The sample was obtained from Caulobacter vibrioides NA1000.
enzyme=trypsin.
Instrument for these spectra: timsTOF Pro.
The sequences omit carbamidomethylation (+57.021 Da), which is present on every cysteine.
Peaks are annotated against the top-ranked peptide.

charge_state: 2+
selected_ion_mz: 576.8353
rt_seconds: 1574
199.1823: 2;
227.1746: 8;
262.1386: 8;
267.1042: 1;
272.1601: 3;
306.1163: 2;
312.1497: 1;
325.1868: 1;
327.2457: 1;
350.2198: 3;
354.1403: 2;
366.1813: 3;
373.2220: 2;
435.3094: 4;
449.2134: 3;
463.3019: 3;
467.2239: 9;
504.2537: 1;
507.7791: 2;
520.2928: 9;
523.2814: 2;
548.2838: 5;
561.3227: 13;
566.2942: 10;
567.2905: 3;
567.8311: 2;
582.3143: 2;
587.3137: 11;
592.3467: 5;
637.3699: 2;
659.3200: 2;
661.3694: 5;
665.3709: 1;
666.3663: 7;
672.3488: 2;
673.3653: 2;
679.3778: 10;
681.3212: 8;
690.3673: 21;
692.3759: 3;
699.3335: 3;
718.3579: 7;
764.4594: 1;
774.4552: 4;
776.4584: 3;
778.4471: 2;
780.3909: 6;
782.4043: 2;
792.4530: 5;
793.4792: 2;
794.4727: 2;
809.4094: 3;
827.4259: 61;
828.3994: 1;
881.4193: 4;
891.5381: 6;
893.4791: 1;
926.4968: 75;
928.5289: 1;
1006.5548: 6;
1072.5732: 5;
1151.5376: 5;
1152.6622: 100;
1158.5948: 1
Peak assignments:
- a2, 199.1823
- b2, 227.1746
- y2, 262.1386
- y5-H2O++, 272.1601
- int(IVH), 350.2198
- int(HES), 354.1403
- a4, 435.3094
- b4, 463.3019
- int(HESL), 467.2239
- y9++, 520.2928
- y5, 561.3227
- precursor-H2O++, 567.8311
- b5, 592.3467
- b6-H2O, 661.3694
- y6-H2O, 672.3488
- b6, 679.3778
- y6, 690.3673
- b7-H2O, 774.4552
- b7, 792.4530
- y7-H2O, 809.4094
- y7, 827.4259
- b8, 891.5381
- y8, 926.4968
- b9, 1006.5548
- precursor, 1152.6622
Likeliest peptide: LIVHESLVDK
Estimated probability: 0.99
PTMs: none | Molecular formula: C52H89N13O16 | Calculated mass: 1151.6550 Da | Explained intensity: 75% | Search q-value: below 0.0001 | Source protein: aldehyde dehydrogenase (NAD(+)) (CCNA_01274, A0A0H3C7Q9) | Position in protein: 301-310 | Species: Caulobacter vibrioides